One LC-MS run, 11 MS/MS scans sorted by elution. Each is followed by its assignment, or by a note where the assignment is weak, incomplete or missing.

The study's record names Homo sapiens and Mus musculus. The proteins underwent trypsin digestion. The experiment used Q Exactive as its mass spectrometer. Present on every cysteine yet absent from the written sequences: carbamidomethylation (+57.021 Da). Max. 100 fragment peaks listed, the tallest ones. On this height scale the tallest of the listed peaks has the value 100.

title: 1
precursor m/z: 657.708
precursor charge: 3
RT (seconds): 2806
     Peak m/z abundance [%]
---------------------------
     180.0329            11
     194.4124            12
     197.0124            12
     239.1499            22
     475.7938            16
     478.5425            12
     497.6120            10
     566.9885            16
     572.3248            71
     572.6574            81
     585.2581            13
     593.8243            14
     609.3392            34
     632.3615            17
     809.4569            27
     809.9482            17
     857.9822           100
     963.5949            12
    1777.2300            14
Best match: KQPPKEPSEVPTPKRPR (90%)
What each peak is: 239.1499 -> b2-H2O, 475.7938 -> y8²⁺, 572.3248 -> y15³⁺, 572.6574 -> y15³⁺ isotope, 632.3615 -> y11²⁺, 809.4569 -> y14²⁺, 857.9822 -> y15²⁺

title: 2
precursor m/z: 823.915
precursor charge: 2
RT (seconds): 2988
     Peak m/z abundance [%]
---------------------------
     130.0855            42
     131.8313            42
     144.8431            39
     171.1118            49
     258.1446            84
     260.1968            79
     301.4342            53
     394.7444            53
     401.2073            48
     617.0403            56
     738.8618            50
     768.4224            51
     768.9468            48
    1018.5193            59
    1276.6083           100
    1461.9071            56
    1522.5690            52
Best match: VASLEESEGNKQDLK (90%)
What each peak is: 130.0855 -> y1-NH3, 171.1118 -> b2, 258.1446 -> b3, 260.1968 -> y2, 738.8618 -> y13²⁺, 1018.5193 -> y9, 1276.6083 -> y11

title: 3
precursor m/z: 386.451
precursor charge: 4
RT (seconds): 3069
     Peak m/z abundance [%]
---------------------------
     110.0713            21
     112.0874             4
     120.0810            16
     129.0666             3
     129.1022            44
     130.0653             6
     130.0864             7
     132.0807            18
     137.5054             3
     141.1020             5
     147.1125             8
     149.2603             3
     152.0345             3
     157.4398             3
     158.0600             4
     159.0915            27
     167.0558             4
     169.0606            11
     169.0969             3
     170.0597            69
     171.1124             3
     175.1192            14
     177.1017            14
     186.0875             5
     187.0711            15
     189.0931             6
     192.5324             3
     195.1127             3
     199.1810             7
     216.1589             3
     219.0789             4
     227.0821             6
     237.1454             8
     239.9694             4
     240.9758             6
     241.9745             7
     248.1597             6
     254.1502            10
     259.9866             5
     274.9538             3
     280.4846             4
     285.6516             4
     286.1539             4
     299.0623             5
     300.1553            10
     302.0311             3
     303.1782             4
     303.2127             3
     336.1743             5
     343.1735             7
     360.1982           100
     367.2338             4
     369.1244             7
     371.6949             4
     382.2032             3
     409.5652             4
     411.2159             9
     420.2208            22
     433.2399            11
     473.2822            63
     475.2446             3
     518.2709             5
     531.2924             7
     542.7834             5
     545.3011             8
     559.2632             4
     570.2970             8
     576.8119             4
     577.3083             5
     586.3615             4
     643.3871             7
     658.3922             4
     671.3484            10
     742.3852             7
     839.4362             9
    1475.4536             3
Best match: WGFKGQPATHGQTK (99%)
What each peak is: 110.0713 -> imm(H), 120.0810 -> imm(F), 129.1022 -> y1-H2O, 130.0864 -> y1-NH3, 147.1125 -> y1, 159.0915 -> imm(W), 248.1597 -> y2, 280.4846 -> y8³⁺, 285.6516 -> y5²⁺, 336.1743 -> y6²⁺, 371.6949 -> y7²⁺, 411.2159 -> y8-H2O²⁺, 420.2208 -> y8²⁺, 433.2399 -> y4, 475.2446 -> y9-H2O²⁺, 559.2632 -> b5-NH3, 570.2970 -> y5, 576.8119 -> y11²⁺, 577.3083 -> y11²⁺ isotope, 671.3484 -> y6, 742.3852 -> y7, 839.4362 -> y8

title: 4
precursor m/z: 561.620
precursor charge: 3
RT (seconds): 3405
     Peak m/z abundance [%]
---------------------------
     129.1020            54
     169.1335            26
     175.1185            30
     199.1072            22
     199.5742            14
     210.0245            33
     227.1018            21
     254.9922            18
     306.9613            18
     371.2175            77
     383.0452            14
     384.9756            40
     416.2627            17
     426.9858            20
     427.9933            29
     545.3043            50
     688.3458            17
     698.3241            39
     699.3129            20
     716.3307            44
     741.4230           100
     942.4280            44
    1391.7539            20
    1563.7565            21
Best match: ARQEGSSPEPVEGLAR (90%)
What each peak is: 175.1185 -> y1, 199.1072 -> internal PE-CO, 227.1018 -> internal PE, 371.2175 -> y7²⁺, 416.2627 -> y4, 545.3043 -> y5, 698.3241 -> b7-H2O, 699.3129 -> b7-NH3, 716.3307 -> b7, 741.4230 -> y7, 942.4280 -> b9

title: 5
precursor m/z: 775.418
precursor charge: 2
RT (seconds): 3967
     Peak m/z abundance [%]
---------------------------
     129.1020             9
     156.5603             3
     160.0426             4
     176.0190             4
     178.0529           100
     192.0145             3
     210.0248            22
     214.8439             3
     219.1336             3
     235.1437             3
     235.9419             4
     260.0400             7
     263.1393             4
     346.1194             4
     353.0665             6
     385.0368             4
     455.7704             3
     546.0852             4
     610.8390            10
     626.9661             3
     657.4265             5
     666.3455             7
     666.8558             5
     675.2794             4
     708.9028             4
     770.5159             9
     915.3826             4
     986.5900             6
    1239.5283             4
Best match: TSKKIVITDCGQLS (90%)
What each peak is: 219.1336 -> y2, 657.4265 -> b6, 666.3455 -> b12²⁺, 770.5159 -> b7, 986.5900 -> b9

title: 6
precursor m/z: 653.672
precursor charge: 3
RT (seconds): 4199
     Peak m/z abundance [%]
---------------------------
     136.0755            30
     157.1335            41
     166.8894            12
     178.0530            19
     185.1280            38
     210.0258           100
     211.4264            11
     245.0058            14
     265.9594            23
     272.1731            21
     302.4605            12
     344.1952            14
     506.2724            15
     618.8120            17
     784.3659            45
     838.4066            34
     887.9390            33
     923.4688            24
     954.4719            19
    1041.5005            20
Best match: LAVGKTGQYSGIYDCAKK (90%)
What each peak is: 136.0755 -> imm(Y), 157.1335 -> a2, 185.1280 -> b2, 506.2724 -> y4, 784.3659 -> y6, 838.4066 -> y15²⁺, 887.9390 -> y16²⁺, 923.4688 -> y17²⁺, 954.4719 -> y8, 1041.5005 -> y9

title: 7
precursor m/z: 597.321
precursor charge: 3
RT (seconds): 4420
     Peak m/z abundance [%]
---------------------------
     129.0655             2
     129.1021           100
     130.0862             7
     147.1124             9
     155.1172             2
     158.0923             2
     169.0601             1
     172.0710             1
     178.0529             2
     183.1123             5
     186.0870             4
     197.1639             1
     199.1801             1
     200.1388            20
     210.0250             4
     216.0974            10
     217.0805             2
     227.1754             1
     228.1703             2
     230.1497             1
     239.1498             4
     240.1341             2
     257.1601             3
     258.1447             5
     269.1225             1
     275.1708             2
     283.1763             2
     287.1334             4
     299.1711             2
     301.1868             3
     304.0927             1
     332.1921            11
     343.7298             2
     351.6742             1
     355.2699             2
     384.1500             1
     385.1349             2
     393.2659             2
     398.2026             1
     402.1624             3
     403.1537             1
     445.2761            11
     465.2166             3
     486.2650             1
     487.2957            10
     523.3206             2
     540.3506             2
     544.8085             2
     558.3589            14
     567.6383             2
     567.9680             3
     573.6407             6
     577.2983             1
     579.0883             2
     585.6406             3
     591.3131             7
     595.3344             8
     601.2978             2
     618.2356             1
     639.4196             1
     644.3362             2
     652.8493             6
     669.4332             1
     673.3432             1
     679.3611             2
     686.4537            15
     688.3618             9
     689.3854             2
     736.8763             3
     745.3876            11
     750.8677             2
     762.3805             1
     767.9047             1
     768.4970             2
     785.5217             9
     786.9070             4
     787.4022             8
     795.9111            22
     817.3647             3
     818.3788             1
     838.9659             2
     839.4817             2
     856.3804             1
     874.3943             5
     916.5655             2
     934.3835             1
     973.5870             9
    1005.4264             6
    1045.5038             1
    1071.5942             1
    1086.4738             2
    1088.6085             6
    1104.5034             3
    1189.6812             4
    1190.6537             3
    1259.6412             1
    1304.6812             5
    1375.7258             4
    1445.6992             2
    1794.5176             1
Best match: AKTNADTDGMVKILGQK (99%)
What each peak is: 129.1021 -> y1-H2O, 130.0862 -> y1-NH3, 147.1124 -> y1, 158.0923 -> internal NA-CO, 183.1123 -> b2-NH3, 186.0870 -> internal NA, 199.1801 -> internal IL-CO, 200.1388 -> b2, 216.0974 -> internal TN, 217.0805 -> internal DT, 227.1754 -> internal IL, 228.1703 -> internal VK, 230.1497 -> internal KT, 257.1601 -> y2-H2O, 258.1447 -> y2-NH3, 269.1225 -> internal TNA-H2O, 275.1708 -> y2, 283.1763 -> b3-H2O, 287.1334 -> internal TNA, 299.1711 -> internal LGQ, 301.1868 -> b3, 332.1921 -> y3, 343.7298 -> y6²⁺, 351.6742 -> b7²⁺, 355.2699 -> internal KIL, 393.2659 -> y7²⁺, 398.2026 -> b4-NH3, 402.1624 -> internal TNAD, 445.2761 -> y4, 486.2650 -> b5, 487.2957 -> y9²⁺, 544.8085 -> y10²⁺, 558.3589 -> y5, 573.6407 -> y16³⁺, 591.3131 -> p-H2O³⁺, 595.3344 -> y11²⁺, 601.2978 -> b6, 644.3362 -> y12-NH3²⁺, 652.8493 -> y12²⁺, 669.4332 -> y6-NH3, 673.3432 -> b13²⁺, 679.3611 -> y13-H2O²⁺, 686.4537 -> y6, 688.3618 -> y13²⁺, 736.8763 -> y14-NH3²⁺, 745.3876 -> y14²⁺, 768.4970 -> y7-NH3, 785.5217 -> y7, 786.9070 -> y15-H2O²⁺, 787.4022 -> y15-NH3²⁺, 795.9111 -> y15²⁺, 817.3647 -> b8, 856.3804 -> b9-H2O, 874.3943 -> b9, 916.5655 -> y8, 973.5870 -> y9, 1005.4264 -> b10, 1071.5942 -> y10-NH3, 1086.4738 -> b11-H2O, 1088.6085 -> y10, 1104.5034 -> b11, 1304.6812 -> y12, 1375.7258 -> y13

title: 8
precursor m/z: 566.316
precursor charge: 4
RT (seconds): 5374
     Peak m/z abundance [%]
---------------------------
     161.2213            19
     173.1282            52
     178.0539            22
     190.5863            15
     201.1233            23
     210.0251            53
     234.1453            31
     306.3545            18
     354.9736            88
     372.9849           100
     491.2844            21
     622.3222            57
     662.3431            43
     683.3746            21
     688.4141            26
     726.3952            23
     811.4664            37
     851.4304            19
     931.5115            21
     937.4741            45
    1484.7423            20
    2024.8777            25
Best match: KSIQSGPLKISSVSEVMKESK (90%)
What each peak is: 234.1453 -> y2, 491.2844 -> y4, 622.3222 -> y5, 662.3431 -> y12²⁺, 726.3952 -> y13²⁺, 811.4664 -> b8, 937.4741 -> y8

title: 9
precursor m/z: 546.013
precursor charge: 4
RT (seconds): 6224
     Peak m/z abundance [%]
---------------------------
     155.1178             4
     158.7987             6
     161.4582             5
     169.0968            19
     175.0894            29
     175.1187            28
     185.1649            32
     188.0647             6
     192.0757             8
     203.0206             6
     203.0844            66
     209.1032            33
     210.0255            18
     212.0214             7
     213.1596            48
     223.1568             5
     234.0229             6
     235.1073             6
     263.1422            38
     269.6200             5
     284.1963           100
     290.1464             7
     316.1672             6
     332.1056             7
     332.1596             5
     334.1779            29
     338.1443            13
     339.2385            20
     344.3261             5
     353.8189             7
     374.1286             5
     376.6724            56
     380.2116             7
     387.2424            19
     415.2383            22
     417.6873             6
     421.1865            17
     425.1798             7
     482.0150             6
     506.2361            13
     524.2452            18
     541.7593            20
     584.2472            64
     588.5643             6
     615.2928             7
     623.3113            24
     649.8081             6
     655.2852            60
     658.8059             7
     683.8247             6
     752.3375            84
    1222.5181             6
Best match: AHESVVKSEDFSLPAYMDR (99%)
What each peak is: 169.0968 -> internal PA, 175.1187 -> y1, 209.1032 -> b2, 235.1073 -> internal FS, 290.1464 -> y2, 332.1056 -> internal SED, 332.1596 -> internal PAY, 338.1443 -> b3, 376.6724 -> y6²⁺, 421.1865 -> y3, 425.1798 -> b4, 506.2361 -> b5-H2O, 524.2452 -> b5, 541.7593 -> b10²⁺, 584.2472 -> y4, 615.2928 -> b11²⁺, 623.3113 -> b6, 649.8081 -> b12-H2O²⁺, 655.2852 -> y5, 658.8059 -> b12²⁺, 752.3375 -> y6

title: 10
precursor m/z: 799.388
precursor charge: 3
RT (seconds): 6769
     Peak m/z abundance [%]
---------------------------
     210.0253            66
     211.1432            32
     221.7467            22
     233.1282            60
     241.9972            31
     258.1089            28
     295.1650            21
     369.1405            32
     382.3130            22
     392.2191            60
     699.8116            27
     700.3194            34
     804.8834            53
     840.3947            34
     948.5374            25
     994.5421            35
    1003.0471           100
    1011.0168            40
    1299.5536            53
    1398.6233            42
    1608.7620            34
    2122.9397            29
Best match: FAQEQIAPLVSTMDENSKMEK (60%)
What each peak is: 699.8116 -> y12²⁺, 700.3194 -> y12²⁺ isotope, 804.8834 -> y14²⁺, 840.3947 -> y15²⁺, 1299.5536 -> y11, 1398.6233 -> y12, 1608.7620 -> y14

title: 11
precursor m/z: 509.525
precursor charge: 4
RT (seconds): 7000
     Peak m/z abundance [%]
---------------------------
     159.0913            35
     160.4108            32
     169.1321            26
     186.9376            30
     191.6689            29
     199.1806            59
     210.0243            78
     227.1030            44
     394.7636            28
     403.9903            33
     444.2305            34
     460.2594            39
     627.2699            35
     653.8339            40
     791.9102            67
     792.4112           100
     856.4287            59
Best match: ILPEYLSNWTMEKVRR (90%)
What each peak is: 159.0913 -> imm(W), 199.1806 -> a2, 460.2594 -> y7²⁺, 653.8339 -> y10²⁺, 791.9102 -> y12²⁺, 792.4112 -> y12²⁺ isotope, 856.4287 -> y13²⁺